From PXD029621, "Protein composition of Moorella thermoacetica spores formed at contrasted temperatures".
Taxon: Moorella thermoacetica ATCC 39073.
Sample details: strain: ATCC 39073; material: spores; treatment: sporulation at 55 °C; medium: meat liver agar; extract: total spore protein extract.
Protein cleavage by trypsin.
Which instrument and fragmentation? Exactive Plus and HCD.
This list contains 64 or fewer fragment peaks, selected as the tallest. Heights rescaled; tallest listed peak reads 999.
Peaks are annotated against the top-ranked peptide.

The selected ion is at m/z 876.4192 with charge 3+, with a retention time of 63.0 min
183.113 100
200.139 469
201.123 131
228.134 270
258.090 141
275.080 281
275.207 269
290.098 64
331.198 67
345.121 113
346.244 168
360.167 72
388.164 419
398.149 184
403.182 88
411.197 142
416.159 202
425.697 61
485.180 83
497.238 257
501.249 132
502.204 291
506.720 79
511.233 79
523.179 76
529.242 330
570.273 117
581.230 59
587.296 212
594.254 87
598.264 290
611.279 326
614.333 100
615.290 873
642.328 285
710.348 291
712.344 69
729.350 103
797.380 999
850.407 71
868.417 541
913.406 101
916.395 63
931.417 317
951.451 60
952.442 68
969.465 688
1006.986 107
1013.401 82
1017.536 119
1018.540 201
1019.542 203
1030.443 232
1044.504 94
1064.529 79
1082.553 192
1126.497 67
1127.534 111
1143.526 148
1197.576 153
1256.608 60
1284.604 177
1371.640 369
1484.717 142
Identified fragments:
y7: 797.38
b5: 615.29
y9: 969.47
y8: 868.42
a2: 200.14
b3: 388.16
y13: 1371.64
PC(cam)SAL internal: 529.24
y5: 611.28
b4: 502.20
y6: 710.35
b5-NH3: 598.26
PC(cam)SALL internal: 642.33
C(cam)N internal: 275.08
b2: 228.13
y2: 275.21
y4: 497.24
b9: 1030.44
a5: 587.30
PC(cam)SA internal: 416.16
y10: 1082.55
y12: 1284.60
y3: 346.24
y11: 1197.58
b10: 1143.53
y14: 1484.72
PC(cam) internal: 258.09
LC(cam)NI internal: 501.25
LS internal: 201.12
PC(cam)S internal: 345.12
y19^2+: 1006.99
LS-H2O internal: 183.11
LSSD internal: 403.18
y5-NH3: 594.25
b4-NH3: 485.18
y10-H2O: 1064.53
a3: 360.17
y8-H2O: 850.41
b6: 712.34
y9-NH3: 952.44
b10-NH3: 1126.50
SSD internal: 290.10
y9-H2O: 951.45
b11: 1256.61
What it could be:
* NLC(cam)NIPC(cam)SALLSSDITASVNC(triox)AKK [40%]
Observed mass: 2626.236 Da